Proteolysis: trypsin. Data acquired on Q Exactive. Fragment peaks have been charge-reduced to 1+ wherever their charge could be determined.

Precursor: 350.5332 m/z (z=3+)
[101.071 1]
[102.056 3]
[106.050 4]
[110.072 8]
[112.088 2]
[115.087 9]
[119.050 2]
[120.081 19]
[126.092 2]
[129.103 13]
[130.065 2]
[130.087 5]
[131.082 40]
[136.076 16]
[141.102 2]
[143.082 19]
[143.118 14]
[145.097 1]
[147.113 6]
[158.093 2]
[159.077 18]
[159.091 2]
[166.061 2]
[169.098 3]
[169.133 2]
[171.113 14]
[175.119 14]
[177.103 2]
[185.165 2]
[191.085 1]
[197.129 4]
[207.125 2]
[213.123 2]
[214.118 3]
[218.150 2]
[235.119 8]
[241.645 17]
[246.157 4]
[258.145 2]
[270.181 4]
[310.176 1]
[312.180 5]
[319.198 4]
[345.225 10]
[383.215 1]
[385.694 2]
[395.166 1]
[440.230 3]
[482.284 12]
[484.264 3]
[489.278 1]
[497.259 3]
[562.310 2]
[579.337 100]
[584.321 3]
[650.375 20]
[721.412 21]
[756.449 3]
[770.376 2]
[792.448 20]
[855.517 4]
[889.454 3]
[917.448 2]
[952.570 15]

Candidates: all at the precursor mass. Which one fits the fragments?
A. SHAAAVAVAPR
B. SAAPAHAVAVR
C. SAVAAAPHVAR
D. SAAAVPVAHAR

Candidate C. b and y ion matches: 1 for A, 3 for B, 11 for C and 5 for D.

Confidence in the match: 99%
Fragment assignments: {"175.119": "y(1)", "246.157": "y(2)", "345.225": "y(3)", "482.284": "y(4)", "241.645": "y(4)++", "579.337": "y(5)", "650.375": "y(6)", "721.412": "y(7)", "792.448": "y(8)", "159.077": "b(2)", "258.145": "b(3)", "158.093": "y(1)-NH3", "562.310": "y(5)-NH3", "131.082": "a(2)", "115.087": "internal AA-CO", "141.102": "internal AP-CO", "143.082": "internal AA", "143.118": "internal AV-CO", "169.098": "internal AP", "171.113": "internal AV", "207.125": "internal PH-CO", "214.118": "internal AAA", "235.119": "internal PH", "110.072": "Imm-H", "112.088": "Imm-R-NH3"}